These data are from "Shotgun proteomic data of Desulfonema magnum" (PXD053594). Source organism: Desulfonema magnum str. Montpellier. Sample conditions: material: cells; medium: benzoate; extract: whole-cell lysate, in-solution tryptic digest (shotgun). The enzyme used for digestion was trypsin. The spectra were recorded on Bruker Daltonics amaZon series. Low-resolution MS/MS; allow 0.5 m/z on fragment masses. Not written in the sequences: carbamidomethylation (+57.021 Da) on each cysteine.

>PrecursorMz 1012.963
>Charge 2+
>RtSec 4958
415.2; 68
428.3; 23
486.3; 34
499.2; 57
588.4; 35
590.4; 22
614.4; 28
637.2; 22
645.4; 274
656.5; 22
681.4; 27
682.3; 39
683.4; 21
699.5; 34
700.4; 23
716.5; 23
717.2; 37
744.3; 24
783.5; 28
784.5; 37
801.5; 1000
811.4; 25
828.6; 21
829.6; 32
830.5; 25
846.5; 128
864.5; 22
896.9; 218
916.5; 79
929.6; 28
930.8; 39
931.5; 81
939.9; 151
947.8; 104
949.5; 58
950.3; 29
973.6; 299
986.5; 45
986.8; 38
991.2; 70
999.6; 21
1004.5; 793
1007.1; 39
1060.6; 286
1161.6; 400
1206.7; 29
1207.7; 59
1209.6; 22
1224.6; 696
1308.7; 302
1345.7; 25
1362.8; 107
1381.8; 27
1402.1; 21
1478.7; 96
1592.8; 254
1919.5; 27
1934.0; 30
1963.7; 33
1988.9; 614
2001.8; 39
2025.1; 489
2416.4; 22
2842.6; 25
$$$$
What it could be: {"MTTVNGLFTSGDGVGCSGHK": "confident, 99%"}
Molecular formula: C83H133N25O30S2 | Monoisotopic mass: 2023.9092 Da | Share of listed intensity explained: 61% | Bonds covered: 15 of 19 | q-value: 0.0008 | Source protein: AprA (aprA, A6YCU3) | Measured neutral mass: 2023.911 Da | Order taken from the database: T3-V4, G6-L7, S17-H19
Ions assigned: [(415.2, "b4-H2O"), (428.3, "y4"), (588.4, "y5"), (645.4, "y6"), (699.5, "b7-H2O"), (744.3, "y7"), (783.5, "y8-H2O"), (784.5, "y8-NH3"), (801.5, "y8"), (846.5, "b8-H2O"), (864.5, "b8"), (896.9, "y18++"), (916.5, "y9"), (939.9, "b19++"), (947.8, "y19++"), (973.6, "y10"), (1060.6, "y11"), (1161.6, "y12"), (1206.7, "b12-H2O"), (1207.7, "b12-NH3"), (1224.6, "b12"), (1308.7, "y13"), (1362.8, "b14-H2O"), (1478.7, "y15"), (1592.8, "y16")]